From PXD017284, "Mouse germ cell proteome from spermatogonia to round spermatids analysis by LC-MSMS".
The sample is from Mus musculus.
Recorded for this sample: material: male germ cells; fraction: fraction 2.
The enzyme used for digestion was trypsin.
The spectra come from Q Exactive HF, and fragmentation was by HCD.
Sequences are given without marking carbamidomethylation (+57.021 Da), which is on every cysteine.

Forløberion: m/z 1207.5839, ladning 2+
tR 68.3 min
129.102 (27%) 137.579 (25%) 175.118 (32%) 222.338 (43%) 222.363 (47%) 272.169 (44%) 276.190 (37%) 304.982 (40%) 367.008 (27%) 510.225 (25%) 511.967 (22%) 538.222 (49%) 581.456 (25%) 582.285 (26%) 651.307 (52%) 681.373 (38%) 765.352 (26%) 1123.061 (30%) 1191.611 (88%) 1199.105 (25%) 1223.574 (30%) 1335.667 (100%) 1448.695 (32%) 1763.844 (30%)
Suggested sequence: LDDGHLNNSLGSPVQADVYFPR (confidence 0.90)
Molecular formula: C106H160N30O35; Calculated monoisotopic mass: 2413.1662 Da; Error: -5.4 ppm; Bond coverage: 8 of 21; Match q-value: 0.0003; Precursor neutral mass: 2413.153 Da; Order not fixed by the main ion series: L1-H5, N8-L10, G11-S12, P13-D17, V18-F20
Ion assignments:
y12	1335.667
y10	1191.611
b6	651.307
b5	538.222
y2	272.169
y5	681.373
y1	175.118
b12	1223.574
y16	1763.844
b7	765.352
a5	510.225